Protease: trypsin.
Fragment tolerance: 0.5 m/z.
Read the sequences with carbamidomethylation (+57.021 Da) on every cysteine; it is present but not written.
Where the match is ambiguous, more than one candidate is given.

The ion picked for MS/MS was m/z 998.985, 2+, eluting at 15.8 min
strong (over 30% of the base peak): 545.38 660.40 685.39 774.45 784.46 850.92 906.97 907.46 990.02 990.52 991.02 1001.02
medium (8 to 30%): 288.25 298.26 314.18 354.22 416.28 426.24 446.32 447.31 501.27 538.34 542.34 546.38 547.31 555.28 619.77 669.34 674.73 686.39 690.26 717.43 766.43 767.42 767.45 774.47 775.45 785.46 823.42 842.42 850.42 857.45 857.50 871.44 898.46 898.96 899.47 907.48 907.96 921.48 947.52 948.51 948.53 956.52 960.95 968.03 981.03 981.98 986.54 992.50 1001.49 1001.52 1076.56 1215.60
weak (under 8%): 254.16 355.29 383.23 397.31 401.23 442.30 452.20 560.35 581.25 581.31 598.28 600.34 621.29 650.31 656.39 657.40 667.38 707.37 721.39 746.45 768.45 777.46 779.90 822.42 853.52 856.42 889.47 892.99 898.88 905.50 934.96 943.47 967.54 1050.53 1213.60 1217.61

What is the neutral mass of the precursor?
Mass (neutral) 1995.955 Da, computed as (m/z − 1.00728) × 2.

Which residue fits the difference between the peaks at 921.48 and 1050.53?
Gap 129.05: glutamate (E), residue mass 129.04.

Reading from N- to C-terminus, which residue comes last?
Arginine, written R.

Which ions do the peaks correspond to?
  784.46 b8
  906.97 y17++
  545.38 y5
  774.45 y8
  685.39 b7
  660.40 y6
  990.02 parent-H2O++
  850.42 y16++
  785.46 b8 13C
  686.39 b7 13C
  921.48 y9
  538.34 b6-H2O
  446.32 y4
  766.43 b8-H2O
  947.52 b9
  546.38 y5 13C
  717.43 y7
  1076.56 b10
  288.25 y2
  298.26 b3
  657.40 a7
  1050.53 y10
  1213.60 y11
  667.38 b7-H2O
  721.39 y13++
  442.30 b5
  355.29 b4

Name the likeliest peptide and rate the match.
{"AIIGSNEVYEM(ox)GGDVGTIR": "very strong, 99%"}

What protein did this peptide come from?
Cell division control protein 11 (CDC11, P32458), residues 227 to 245.

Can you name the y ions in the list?
y2, y4, y5, y6, y7, y8, y9, y10, y11, y13, y16 and y17.

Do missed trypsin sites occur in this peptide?
Missed cleavages: none.